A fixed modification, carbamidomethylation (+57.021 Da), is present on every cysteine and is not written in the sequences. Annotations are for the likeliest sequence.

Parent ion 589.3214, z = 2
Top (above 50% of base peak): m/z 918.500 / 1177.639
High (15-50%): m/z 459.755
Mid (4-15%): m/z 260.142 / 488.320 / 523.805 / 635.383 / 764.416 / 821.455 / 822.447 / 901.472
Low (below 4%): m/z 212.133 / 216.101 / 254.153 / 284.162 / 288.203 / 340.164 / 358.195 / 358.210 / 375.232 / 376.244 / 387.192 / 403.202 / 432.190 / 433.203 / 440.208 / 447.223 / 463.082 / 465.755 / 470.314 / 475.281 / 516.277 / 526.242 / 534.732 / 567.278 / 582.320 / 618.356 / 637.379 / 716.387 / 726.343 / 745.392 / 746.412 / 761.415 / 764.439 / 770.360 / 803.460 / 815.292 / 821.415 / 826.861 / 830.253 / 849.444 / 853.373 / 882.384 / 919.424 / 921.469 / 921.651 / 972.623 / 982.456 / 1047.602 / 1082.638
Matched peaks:
- 288.20: y(2) +LR
- 375.23: y(3) +S
- 488.32: y(4) +I
- 635.38: y(5) +F
- 764.44: y(6) +E
- 821.46: y(7) +G
- 918.50: y(8) +P
- 459.76: y(8)^2
- 523.81: y(9)^2 +K
- 260.14: b(2) +MK
- 358.21: y(3)-NH3
- 470.31: y(4)-H2O
- 618.36: y(5)-NH3
- 746.41: y(6)-H2O
- 901.47: y(8)-NH3
- 340.16: b(3)-NH3
- 526.24: b(5)-NH3
- 1177.64: precursor
- 447.22: int GEFI
Top hit: MKPGEFISLR (very high)
Cleavages seen: 8 of 9
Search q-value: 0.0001
Protein match: Hyalurononglucosaminidase (Amuc_0052, B2ULA9)

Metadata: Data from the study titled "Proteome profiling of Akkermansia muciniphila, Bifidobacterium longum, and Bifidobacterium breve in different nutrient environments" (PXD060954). Organism of origin: Akkermansia muciniphila ATCC BAA-835. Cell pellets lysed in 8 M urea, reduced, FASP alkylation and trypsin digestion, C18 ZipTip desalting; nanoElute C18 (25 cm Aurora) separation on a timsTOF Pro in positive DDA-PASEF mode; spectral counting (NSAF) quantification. The sample: strain: ATCC BAA-835; treatment: monoculture; medium: BHI base medium; material: cell pellet; time: 24 h. Proteolysis was carried out with trypsin. Spectra were acquired on timsTOF Pro.